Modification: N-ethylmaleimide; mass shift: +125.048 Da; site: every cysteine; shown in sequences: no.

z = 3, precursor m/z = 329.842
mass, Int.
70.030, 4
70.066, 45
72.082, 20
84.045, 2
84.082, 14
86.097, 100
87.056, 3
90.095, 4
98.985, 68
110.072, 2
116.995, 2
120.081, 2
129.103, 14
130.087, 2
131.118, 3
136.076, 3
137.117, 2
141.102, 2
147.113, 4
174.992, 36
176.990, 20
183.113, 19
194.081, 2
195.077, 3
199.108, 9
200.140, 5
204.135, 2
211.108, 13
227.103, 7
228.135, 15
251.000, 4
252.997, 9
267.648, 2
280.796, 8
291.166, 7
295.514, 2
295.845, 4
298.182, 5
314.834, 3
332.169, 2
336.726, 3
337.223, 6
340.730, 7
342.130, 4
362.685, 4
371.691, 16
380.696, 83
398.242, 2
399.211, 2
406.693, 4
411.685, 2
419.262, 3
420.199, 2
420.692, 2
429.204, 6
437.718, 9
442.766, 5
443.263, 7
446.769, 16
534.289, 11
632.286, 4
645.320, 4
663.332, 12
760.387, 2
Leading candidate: LNPEDKSGK (0.99)
Modified residues: none | Calculated mass: 986.5033 Da | Cleavages seen: 8 of 8 | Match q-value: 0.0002 | Measured neutral mass: 986.504 Da
Fragment matches: 147.11 -> y1, 204.14 -> y2, 291.17 -> y3, 419.26 -> y4, 534.29 -> y5, 267.65 -> y5++, 663.33 -> y6, 332.17 -> y6++, 760.39 -> y7, 380.70 -> y7++, 437.72 -> y8++, 228.14 -> b2, 129.10 -> y1-H2O, 130.09 -> y1-NH3, 645.32 -> y6-H2O, 371.69 -> y7-H2O++, 429.20 -> y8-NH3++, 211.11 -> b2-NH3, 200.14 -> a2, 199.11 -> int. PE-CO, 227.10 -> int. PE, 342.13 -> int. PED, 70.07 -> immonium P, 84.05 -> immonium E-H2O, 84.08 -> immonium K-NH3, 86.10 -> immonium L/I, 87.06 -> immonium N

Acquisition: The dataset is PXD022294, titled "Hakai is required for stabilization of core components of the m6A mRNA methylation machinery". Source species: Drosophila melanogaster. Experimental condition: strain: S2R+; material: cells; silac mix: Hakai knockdown (heavy) vs lacZ control knockdown (light), forward. Protease: trypsin. How were the spectra acquired? On Q Exactive Plus, using HCD.